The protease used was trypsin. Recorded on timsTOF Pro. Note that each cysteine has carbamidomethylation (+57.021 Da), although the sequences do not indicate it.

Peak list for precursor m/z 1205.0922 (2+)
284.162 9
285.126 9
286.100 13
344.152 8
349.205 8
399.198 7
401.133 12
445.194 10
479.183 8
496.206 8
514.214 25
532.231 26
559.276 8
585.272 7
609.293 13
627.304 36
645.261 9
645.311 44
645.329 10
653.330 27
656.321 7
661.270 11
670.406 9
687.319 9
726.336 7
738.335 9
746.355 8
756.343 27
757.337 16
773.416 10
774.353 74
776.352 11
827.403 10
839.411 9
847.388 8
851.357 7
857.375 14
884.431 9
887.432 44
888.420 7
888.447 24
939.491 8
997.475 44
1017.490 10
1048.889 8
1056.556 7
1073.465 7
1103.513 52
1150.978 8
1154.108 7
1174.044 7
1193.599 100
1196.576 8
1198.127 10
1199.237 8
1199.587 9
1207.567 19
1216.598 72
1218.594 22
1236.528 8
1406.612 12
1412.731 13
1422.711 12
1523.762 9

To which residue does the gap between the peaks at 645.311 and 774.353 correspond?
The gap amounts to 129.042; the matching residue is glutamate (E) at residue mass 129.043.

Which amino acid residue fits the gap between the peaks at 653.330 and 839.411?
That is a gap of 186.081, so it matches tryptophan (W) (residue mass 186.079).

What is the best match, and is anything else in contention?
1. LDESSIEITDLPVGTWTQNYK | 99%

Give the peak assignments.
445.194: b4 | 514.214: b5-H2O | 532.231: b5 | 627.304: b6-H2O | 645.311: b6 | 645.329: y11-NH3 2+ | 653.330: y5 | 746.355: a7 | 756.343: b7-H2O | 774.353: b7 | 839.411: y6 | 887.432: b8 | 939.491: y16 2+ | 997.475: y8 | 1103.513: b10 | 1193.599: y10 | 1196.576: precursor-NH3 2+ | 1216.598: b11 | 1412.731: b13

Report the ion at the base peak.
The peak at m/z 1193.599 belongs to y10, i.e. the last 10 residues (PVGTWTQNYK), charge 1+.

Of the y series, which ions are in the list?
y5, y6, y8, y10 and y16.